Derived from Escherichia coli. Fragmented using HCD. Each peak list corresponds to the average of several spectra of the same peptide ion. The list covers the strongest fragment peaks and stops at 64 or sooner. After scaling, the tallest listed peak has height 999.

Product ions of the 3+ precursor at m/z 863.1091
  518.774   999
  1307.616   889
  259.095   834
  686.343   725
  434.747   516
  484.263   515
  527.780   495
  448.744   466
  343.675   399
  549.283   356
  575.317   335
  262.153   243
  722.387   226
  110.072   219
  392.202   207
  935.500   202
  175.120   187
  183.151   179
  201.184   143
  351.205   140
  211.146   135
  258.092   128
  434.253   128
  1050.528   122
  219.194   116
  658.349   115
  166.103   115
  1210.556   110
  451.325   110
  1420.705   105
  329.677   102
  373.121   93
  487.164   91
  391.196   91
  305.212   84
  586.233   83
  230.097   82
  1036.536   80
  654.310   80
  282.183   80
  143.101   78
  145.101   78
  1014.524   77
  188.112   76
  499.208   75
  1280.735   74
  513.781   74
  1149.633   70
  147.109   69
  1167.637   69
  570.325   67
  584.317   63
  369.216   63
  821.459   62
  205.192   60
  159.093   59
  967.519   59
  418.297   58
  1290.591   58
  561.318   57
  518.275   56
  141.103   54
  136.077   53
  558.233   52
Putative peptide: [iTRAQ8plex]-EDHPLASLLPC[Carbamidomethyl]DNVFAIESR
Match probability: 99%
Backbone bonds with an ion: 18 of 19 | Organism: Escherichia coli | Residues whose order the peaks leave open: A16-I17
Peaks accounted for:
  518.774   999 b7-H2O^2+
  1307.616   889 y11
  259.095   834 ?
  686.343   725 b3
  434.747   516 ?
  484.263   515 b6^2+
  527.780   495 b7^2+
  448.744   466 b5^2+
  343.675   399 b3^2+
  549.283   356 b2
  575.317   335 y5
  262.153   243 y2
  722.387   226 y6
  110.072   219 imm. H
  392.202   207 b4^2+
  935.500   202 y8
  175.120   187 y1
  183.151   179 int. PL-CO
  201.184   143 ?
  351.205   140 ?
  211.146   135 int. PL
  258.092   128 int. PC[Carbamidomethyl]
  434.253   128 b1
  1050.528   122 y9
  219.194   116 ?
  658.349   115 a3
  166.103   115 ?
  1210.556   110 y10
  451.325   110 ?
  1420.705   105 y12
  329.677   102 ?
  373.121   93 int. PC[Carbamidomethyl]D
  487.164   91 int. PC[Carbamidomethyl]DN
  391.196   91 y3
  305.212   84 cleaved tag
  586.233   83 int. PC[Carbamidomethyl]DNV
  230.097   82 int. PC[Carbamidomethyl]-CO
  1036.536   80 b7-H2O
  654.310   80 y11^2+
  282.183   80 int. PLA
  143.101   78 ?
  145.101   78 ?
  1014.524   77 ?
  188.112   76 ?
  499.208   75 ?
  1280.735   74 b9
  513.781   74 ?
  1149.633   70 b8-H2O
  147.109   69 ?
  1167.637   69 b8
  570.325   67 ?
  584.317   63 b8^2+
  369.216   63 int. PLAS
  821.459   62 y7
  205.192   60 ?
  159.093   59 ?
  967.519   59 b6
  418.297   58 ?
  1290.591   58 y11-NH3
  561.318   57 ?
  518.275   56 ?
  141.103   54 ?
  136.077   53 ?
  558.233   52 ?